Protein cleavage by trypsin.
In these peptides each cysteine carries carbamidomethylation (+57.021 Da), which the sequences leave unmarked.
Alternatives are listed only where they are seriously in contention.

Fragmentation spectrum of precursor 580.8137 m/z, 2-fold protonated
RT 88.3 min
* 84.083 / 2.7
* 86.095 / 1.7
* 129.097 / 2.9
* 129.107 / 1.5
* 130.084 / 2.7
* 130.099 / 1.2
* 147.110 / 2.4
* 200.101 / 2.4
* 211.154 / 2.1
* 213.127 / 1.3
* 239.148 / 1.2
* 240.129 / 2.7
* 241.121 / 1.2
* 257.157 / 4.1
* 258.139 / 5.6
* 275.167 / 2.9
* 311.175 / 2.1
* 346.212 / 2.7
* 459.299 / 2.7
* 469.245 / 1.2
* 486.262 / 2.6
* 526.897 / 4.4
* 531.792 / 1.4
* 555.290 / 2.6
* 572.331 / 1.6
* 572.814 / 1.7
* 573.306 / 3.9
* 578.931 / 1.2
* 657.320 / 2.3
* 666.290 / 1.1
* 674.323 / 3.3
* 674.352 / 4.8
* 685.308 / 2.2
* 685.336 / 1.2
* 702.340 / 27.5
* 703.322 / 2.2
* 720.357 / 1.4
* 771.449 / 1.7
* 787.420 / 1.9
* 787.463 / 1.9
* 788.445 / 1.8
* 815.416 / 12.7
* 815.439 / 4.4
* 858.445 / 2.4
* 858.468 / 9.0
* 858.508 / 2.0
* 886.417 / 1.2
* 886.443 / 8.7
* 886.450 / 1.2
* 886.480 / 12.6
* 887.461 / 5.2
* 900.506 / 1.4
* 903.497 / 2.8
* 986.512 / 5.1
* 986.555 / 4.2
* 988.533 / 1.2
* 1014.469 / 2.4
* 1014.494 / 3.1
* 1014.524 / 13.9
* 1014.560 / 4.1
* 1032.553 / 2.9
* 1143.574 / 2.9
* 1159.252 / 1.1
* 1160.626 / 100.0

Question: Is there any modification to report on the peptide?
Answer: Negative.

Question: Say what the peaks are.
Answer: y1 (147.11), y2 (275.17), y3 (346.21), y4 (459.30), b4 (486.26), b5 (573.31), b6 (702.34), b7 (815.42), b8 (886.45), b9 (1014.52), y1-NH3 (130.08), y2-H2O (257.16), y2-NH3 (258.14), y8-H2O (887.46), y9-H2O (986.51), b2-NH3 (239.15), b4-NH3 (469.25), b5-H2O (555.29), b6-NH3 (685.31), a8 (858.47), p (1160.63), immonium L/I (86.10)

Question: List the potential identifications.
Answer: RVTESELAQK
Certainty: secure, 99%
Also possible: n/a

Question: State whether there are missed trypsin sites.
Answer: No cut occurred after R1, so the count is 1.

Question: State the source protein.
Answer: CDP-diacylglycerol pyrophosphatase (cdh, Q9ZKX9, Helicobacter pylori), residues 174 to 183.

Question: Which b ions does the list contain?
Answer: b4, b5, b6, b7, b8 and b9.

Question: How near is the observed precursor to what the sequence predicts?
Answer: The calculated m/z comes out at 580.8171, for an error of -5.9 ppm.